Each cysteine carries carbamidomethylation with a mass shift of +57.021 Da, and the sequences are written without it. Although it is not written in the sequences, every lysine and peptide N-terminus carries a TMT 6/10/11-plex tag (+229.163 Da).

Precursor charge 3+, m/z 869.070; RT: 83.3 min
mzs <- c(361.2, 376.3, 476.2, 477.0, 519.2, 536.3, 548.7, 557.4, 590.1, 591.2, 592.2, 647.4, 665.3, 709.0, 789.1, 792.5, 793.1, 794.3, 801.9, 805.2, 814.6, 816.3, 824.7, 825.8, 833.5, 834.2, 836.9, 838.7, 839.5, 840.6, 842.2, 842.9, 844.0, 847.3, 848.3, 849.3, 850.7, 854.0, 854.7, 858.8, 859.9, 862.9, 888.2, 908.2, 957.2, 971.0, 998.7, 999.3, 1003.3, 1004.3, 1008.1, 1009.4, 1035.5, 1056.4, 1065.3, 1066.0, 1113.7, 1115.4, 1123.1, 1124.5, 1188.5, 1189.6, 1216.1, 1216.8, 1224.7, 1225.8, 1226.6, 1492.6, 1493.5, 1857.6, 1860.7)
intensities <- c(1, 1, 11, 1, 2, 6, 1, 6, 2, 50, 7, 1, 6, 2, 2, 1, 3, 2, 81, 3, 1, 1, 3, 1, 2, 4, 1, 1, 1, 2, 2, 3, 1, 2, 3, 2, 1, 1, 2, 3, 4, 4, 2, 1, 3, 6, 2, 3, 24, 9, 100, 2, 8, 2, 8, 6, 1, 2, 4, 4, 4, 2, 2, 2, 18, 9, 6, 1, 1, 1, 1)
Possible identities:
1. MDDPTVDWSSERYEECK (0.99)
Mods: only the fixed ones | Elemental formula: C105[13C]8H171N25[15N]2O39S2 | Backbone bonds with an ion: 9 of 16 | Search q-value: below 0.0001 | From protein: Eukaryotic peptide chain release factor GTP-binding subunit ERF3B (Gspt2, Q149F3) | Taxon: Mus musculus | Neutral mass: 2604.188 Da | Residues the ladder does not order: P4-D7, S9-E11, Y13-E14, C16-K17
Assignments: 476.2 b2+, 477.0 b2+ M+1, 519.2 y2-NH3+, 536.3 y2+, 557.4 y6++, 591.2 b3+, 592.2 b3+ M+1, 709.0 y9++, 801.9 y10++, 824.7 b12++, 957.2 y5+, 971.0 b14++, 1003.3 b7+, 1004.3 b7+ M+1, 1008.1 y14++, 1035.5 b15++, 1065.3 y15++, 1123.1 y16++, 1224.7 y7-H2O+, 1225.8 y7-H2O+ M+1, 1492.6 b11+, 1493.5 b11+ M+1

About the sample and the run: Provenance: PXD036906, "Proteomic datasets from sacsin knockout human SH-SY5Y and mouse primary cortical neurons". organism=Mus musculus. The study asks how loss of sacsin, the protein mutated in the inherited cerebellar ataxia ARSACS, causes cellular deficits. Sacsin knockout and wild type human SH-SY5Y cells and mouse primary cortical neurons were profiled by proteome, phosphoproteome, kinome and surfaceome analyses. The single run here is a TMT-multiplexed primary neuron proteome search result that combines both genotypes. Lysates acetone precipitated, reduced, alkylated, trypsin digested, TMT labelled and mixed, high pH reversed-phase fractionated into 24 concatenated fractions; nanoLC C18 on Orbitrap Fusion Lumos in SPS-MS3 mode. Digested with trypsin. The fragmentation method was CID. Low-resolution MS/MS; allow 0.5 m/z on fragment masses.